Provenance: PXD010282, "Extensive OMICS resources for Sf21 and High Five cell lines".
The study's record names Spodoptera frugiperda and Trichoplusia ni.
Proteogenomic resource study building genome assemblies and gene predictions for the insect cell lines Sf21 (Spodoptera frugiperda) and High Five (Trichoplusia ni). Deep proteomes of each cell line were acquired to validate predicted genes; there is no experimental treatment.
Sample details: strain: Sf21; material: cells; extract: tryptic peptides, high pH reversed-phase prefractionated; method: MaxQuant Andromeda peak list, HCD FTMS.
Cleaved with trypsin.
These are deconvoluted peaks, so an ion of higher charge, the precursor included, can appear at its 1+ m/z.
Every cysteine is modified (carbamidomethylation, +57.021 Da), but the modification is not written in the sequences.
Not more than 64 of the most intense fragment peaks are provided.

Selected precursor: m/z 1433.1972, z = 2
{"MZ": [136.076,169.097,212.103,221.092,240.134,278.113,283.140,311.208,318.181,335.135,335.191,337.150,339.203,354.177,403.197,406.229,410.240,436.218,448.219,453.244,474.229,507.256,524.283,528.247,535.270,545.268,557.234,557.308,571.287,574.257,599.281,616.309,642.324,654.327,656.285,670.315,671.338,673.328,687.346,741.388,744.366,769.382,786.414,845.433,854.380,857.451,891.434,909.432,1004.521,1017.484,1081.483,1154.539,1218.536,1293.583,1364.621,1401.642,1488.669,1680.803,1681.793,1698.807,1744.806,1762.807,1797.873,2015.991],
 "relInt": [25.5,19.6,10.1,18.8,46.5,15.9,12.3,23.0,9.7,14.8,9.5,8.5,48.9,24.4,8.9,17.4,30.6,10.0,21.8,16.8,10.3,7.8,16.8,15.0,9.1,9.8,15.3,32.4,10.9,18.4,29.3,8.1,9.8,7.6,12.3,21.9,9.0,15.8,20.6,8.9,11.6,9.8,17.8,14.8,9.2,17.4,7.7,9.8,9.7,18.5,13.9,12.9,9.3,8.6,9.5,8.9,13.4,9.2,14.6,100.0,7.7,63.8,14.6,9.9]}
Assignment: IGYNPAAVAFVPISGW(+3.99)HGDNM(+15.99)LEASTK - probable
Mods: oxidation to kynurenine on W16 and oxidation on M21
Chemical formula: C128H193N33O40S
Precursor mass error: -0.2 ppm
Share of listed intensity explained: 69%
Cleavages seen: 14 of 26
Order not shown by the fragments: I1-N4, P12-W16, G18-D19, N20-L22, S25-K27
Annotated peaks: y3 +STK 335.191, y4 +A 406.229, y5 +E 535.270, y8 +NM(+15.99)L 909.432, y10 +GD 1081.483, y11 +H 1218.536, y16 1762.807, b4 448.219, b5 +P 545.268, b6 +A 616.309, b7 +A 687.346, b8 +V 786.414, b9 +A 857.451, b10 +F 1004.521, y8-CH4SO 845.433, y10-CH4SO 1017.484, y11-CH4SO 1154.539, y13-CH4SO 1401.642, y14-CH4SO 1488.669, y16-CH4SO 1698.807, y16-H2O 1744.806, y17-CH4SO 1797.873, y19-CH4SO 2015.991, b5-NH3 528.247, b6-NH3 599.281, b7-NH3 670.315, b8-NH3 769.382, internal PAA 240.134, internal NPA 283.140, internal VAF 318.181, internal GYN 335.135, internal PAAV 339.203, internal NPAA 354.177, internal PAAVA 410.240, internal PAAVAF 557.308, immonium Y 136.076